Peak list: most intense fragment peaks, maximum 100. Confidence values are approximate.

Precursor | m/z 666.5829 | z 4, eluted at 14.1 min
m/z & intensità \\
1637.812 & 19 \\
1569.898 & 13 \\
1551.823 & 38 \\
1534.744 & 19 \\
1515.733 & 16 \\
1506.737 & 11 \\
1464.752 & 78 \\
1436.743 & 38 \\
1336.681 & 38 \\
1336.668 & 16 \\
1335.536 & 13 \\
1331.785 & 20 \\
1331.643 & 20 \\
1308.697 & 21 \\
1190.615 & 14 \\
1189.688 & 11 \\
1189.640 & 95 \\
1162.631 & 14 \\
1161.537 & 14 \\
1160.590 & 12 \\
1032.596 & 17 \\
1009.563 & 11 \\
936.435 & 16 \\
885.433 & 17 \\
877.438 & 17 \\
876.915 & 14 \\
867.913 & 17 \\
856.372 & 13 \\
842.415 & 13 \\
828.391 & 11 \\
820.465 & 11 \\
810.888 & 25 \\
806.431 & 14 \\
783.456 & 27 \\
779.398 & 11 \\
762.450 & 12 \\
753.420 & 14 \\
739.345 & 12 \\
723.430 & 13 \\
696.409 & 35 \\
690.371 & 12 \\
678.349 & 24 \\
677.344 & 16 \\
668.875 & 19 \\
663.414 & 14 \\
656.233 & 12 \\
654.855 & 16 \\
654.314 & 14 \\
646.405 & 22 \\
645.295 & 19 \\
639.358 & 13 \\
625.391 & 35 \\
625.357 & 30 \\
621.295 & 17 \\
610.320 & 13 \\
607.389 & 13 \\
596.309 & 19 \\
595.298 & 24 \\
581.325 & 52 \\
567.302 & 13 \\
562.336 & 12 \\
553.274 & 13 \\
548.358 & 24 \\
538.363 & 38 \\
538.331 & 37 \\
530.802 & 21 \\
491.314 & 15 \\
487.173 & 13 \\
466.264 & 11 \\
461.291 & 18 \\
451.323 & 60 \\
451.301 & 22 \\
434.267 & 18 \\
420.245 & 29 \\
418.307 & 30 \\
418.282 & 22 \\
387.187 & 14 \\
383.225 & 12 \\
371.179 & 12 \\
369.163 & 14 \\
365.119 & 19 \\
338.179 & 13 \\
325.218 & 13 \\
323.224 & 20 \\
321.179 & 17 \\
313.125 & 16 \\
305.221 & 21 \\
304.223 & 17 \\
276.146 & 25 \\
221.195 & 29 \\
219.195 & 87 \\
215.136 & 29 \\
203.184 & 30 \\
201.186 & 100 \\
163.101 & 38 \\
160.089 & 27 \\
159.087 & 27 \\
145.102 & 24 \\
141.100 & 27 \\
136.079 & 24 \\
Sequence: [iTRAQ8plex]-LVEREEEFQSSNQSASSK[iTRAQ8plex], 0.99
Modifications: an iTRAQ 8-plex tag on the N-terminus and an iTRAQ 8-plex tag on K18 | Elemental formula: C98[13C]14H183N31[15N]2O41 | Mass error: -23.8 ppm | Explained intensity: 21% | Order taken from the database: L1-E3, R4-E6, S11-Q13
What each peak is: 383.225 [y5-H2O++]; 451.323 [y1]; 530.802 [b6++]; 625.391 [y3]; 646.405 [b3]; 696.409 [y4]; 783.456 [y5]; 1189.640 [b7]; 1336.681 [b8]; 1464.752 [b9]; 1534.744 [b10-NH3]; 1551.823 [b10]

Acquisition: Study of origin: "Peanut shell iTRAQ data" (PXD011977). Sample species: Arachis hypogaea. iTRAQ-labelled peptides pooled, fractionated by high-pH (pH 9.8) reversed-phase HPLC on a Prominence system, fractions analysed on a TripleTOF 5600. Sample conditions: run type: fraction series; material: shell; extract: high-pH reversed-phase peptide fraction; itraq channels: mixed treatment conditions. Proteolysis was carried out with trypsin. The instrument in this experiment was TripleTOF 5600.